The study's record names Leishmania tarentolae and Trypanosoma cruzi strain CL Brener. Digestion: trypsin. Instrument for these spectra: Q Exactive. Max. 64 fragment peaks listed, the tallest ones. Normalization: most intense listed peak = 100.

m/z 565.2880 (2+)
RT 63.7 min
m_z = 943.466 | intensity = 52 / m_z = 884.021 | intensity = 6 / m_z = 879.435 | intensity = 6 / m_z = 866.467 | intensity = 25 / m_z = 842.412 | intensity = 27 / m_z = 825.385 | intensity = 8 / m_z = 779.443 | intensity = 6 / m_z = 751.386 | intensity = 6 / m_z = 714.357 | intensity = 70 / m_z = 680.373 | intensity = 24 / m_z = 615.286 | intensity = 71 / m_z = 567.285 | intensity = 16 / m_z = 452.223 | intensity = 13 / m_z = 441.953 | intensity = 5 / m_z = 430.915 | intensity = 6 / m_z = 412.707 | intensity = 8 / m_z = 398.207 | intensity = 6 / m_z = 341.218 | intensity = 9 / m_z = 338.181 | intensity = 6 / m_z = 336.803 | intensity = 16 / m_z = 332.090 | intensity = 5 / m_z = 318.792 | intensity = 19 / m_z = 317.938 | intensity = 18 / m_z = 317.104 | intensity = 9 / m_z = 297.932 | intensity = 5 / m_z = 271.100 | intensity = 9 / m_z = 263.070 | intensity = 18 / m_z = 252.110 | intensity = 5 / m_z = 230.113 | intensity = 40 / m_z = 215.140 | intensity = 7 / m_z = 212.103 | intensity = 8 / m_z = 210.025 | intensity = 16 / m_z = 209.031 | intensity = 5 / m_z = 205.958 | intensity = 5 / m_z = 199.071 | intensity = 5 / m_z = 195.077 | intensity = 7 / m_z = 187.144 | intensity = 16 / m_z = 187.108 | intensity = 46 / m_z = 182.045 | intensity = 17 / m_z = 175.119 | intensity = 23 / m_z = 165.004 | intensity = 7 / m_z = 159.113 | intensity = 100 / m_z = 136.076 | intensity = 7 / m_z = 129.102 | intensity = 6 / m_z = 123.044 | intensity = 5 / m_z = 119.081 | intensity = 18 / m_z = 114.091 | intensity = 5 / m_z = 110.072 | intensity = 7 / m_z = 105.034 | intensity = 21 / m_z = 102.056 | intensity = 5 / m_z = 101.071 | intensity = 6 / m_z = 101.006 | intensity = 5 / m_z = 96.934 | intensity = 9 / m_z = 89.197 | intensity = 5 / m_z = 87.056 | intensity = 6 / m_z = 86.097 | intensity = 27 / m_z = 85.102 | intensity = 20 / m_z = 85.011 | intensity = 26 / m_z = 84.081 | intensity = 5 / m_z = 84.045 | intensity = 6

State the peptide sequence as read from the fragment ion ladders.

Precursor: m/z 565.2880; charge: 2+; neutral mass: 1128.561 Da.

y series read C-terminus first; origin at water plus a proton (19.018):
y1 175.119: +156.101 = R
y2 338.181: +163.062 = Y
y3 452.223: +114.042 = N
y4 615.286: +163.063 = Y
y5 714.357: +99.071 = V
y6 842.412: +128.055 = Q
y7 943.466: +101.054 = T
From the last y ion to the intact peptide (MH+): 186.10 = a gap that fits S + V (order open)

Combined: <186.10>TQVYNYR. These steps give only the mass of each gap.

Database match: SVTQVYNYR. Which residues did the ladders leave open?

The gap of 186.10 is SV, calculated 186.100.
Calculated mass 1128.556 Da; observed 1128.561 Da.

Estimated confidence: firm, 99%
Annotation: imm. Q-NH3 = 84.045; imm. N = 87.056; imm. Q = 101.071; imm. Y = 136.076; a2 = 159.113; y1 = 175.119; b2 = 187.108; TQ-H2O internal = 212.103; TQ internal = 230.113; y2 = 338.181; b4-H2O = 398.207; y3 = 452.223; y4 = 615.286; y5 = 714.357; y6-NH3 = 825.385; y6 = 842.412; y7 = 943.466